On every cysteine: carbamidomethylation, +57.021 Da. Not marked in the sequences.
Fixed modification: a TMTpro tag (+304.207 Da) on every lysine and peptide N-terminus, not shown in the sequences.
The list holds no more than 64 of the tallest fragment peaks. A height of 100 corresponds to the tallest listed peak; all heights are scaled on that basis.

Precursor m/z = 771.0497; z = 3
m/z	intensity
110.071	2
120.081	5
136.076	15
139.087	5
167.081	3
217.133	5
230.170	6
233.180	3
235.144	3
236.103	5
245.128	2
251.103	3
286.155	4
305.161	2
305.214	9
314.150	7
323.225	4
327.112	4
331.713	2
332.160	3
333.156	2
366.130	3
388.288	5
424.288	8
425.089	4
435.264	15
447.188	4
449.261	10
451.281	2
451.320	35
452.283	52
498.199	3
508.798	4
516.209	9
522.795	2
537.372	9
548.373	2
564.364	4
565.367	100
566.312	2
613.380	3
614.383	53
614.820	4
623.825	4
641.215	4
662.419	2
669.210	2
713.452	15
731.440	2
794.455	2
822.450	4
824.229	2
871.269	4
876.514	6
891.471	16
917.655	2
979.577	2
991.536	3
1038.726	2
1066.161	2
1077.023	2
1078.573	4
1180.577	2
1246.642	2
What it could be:
- FIPCS(+79.97)PFSDYVYK | 98%
Modified residues: phosphorylation on S5; Chemical formula: C94[13C]14H158N17[15N]4O30PS; Monoisotopic mass: 2310.1293 Da; Bond coverage: 10 of 12; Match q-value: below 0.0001; Organism: Homo sapiens; Neutral mass: 2310.127 Da
Fragment annotation:
110.071	2	none
120.081	5	Imm-F
136.076	15	Imm-Y
139.087	5	none
167.081	3	none
217.133	5	PF-28 internal
230.170	6	none
233.180	3	none
235.144	3	none
236.103	5	none
245.128	2	PF internal
251.103	3	none
286.155	4	none
305.161	2	none
305.214	9	tag ion
314.150	7	PFS-18 internal
323.225	4	none
327.112	4	none
331.713	2	none
332.160	3	PFS internal
333.156	2	none
366.130	3	SDY internal
388.288	5	none
424.288	8	a1
425.089	4	PCS(+79.97) internal
435.264	15	none
447.188	4	PFSD internal
449.261	10	none
451.281	2	none
451.320	35	y1
452.283	52	b1
498.199	3	none
508.798	4	none
516.209	9	none
522.795	2	none
537.372	9	a2
548.373	2	none
564.364	4	none
565.367	100	b2
566.312	2	none
613.380	3	none
614.383	53	y2
614.820	4	none
623.825	4	none
641.215	4	none
662.419	2	b3
669.210	2	PCS(+79.97)PF internal
713.452	15	y3
731.440	2	none
794.455	2	a4
822.450	4	b4
824.229	2	none
871.269	4	none
876.514	6	y4
891.471	16	b5-98
917.655	2	none
979.577	2	none
991.536	3	y5
1038.726	2	none
1066.161	2	none
1077.023	2	none
1078.573	4	y6
1180.577	2	none
1246.642	2	none

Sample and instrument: Source organism: Homo sapiens. Recorded for this sample: material: cortical organoids. The enzyme used for digestion was trypsin. The fragmentation method was HCD, and the measurements were made on Orbitrap Fusion Lumos.